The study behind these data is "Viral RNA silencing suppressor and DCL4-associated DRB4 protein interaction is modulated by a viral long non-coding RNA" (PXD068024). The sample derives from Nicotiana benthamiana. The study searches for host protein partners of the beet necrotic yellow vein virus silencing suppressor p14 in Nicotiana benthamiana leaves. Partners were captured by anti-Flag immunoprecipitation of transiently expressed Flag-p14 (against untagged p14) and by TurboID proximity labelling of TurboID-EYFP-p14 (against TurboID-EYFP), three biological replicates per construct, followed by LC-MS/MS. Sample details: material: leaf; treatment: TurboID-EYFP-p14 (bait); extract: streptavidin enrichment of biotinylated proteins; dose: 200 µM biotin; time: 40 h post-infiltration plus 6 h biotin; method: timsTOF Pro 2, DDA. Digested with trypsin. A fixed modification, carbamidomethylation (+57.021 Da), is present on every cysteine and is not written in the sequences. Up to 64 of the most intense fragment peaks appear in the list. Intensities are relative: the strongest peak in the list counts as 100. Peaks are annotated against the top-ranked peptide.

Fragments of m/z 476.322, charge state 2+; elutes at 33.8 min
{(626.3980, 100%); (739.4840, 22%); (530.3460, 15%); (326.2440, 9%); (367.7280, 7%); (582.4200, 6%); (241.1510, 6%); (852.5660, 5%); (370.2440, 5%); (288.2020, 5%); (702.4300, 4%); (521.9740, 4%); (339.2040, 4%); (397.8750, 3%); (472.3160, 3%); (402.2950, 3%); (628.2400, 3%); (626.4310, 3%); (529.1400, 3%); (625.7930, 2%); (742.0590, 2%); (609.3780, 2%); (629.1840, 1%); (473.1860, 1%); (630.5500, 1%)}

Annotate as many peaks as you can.
y2 288.2020
y6 626.3980
y7 739.4840
y7++ 370.2440
y8 852.5660
b3 326.2440
y6-NH3 609.3780
int LPGA 339.2040

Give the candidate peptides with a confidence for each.
VLLPGAIIR
Confidence: 99%

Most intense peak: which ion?
At m/z 626.3980 the ion is y6, which denotes the last 6 residues (PGAIIR), charge 1+.